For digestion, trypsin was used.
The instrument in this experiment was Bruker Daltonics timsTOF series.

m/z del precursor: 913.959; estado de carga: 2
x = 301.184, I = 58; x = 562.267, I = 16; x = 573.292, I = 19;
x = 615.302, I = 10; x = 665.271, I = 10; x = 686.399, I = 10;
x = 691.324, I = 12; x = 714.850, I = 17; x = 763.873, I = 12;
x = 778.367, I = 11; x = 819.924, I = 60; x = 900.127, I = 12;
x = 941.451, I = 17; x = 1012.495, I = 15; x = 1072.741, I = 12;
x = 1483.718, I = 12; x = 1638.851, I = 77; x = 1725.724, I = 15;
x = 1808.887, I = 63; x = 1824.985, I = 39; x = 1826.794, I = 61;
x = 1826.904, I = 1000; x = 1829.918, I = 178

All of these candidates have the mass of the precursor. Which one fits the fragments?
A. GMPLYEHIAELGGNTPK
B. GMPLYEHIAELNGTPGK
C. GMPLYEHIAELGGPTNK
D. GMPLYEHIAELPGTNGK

GMPLYEHIAELNGTPGK, candidate B. Matching b and y ions: 8 for A, 10 for B, 8 for C and 8 for D.

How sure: almost certain, 99%
Marked peaks: {"y3": 301.184, "b5": 562.267, "y6": 573.292, "b6": 691.324, "y13++": 714.850, "b14++": 763.873, "y15++": 819.924, "b8": 941.451, "b9": 1012.495, "y15": 1638.851, "precursor": 1826.904}